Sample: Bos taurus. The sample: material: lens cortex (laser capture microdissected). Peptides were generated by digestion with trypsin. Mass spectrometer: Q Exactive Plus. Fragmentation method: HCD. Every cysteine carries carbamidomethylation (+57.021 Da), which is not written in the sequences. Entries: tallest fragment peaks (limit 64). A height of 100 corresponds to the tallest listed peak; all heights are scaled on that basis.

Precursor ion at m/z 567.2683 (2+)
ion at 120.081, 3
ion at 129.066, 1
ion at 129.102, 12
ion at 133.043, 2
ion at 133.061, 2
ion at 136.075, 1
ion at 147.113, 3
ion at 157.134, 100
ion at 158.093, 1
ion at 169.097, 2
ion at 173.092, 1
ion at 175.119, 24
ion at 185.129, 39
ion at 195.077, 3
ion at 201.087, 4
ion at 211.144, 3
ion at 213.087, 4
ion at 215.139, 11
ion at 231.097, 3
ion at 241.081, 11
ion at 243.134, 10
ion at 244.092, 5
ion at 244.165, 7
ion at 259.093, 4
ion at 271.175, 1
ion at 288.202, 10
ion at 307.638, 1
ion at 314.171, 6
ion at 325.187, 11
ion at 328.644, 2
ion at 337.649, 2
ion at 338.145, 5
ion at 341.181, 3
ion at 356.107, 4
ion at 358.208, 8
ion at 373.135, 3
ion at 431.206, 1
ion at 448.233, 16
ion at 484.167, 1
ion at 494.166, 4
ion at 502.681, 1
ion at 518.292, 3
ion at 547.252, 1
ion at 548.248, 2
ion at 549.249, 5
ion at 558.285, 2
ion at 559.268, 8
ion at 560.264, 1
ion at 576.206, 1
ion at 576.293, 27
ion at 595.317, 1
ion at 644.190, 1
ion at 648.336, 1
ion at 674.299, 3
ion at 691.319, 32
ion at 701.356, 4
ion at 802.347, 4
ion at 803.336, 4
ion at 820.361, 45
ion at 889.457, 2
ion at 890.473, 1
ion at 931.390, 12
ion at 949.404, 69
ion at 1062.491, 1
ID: ALEEDQCLR
Confidence: 0.99
Modified residues: only the fixed ones; Formula: C45H76N14O18S; Theoretical neutral mass: 1132.5183 Da; Matched intensity: 81%; Bond coverage: 8 of 8; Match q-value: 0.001; Taxon: Bos taurus; Neutral mass: 1132.522 Da; Termini: one end was not made by the enzyme
Fragment assignments:
* 157.134 = a2
* 949.404 = y7
* 820.361 = y6
* 185.129 = b2
* 691.319 = y5
* 576.293 = y4
* 175.119 = y1
* 448.233 = y3
* 931.390 = y7-H2O
* 215.139 = internal-LE-CO
* 241.081 = internal-EE-H2O
* 288.202 = y2
* 243.134 = internal-LE
* 559.268 = y4-NH3
* 314.171 = b3
* 244.092 = internal-DQ
* 259.093 = internal-EE
* 802.347 = y6-H2O
* 803.336 = y6-NH3
* 231.097 = internal-EE-CO
* 373.135 = internal-EDQ
* 674.299 = y5-NH3
* 337.649 = y5-NH3++
* 558.285 = y4-H2O
* 133.043 = imm(C(cam))
* 431.206 = y3-NH3
* 1062.491 = y8
* 271.175 = y2-NH3
* 158.093 = y1-NH3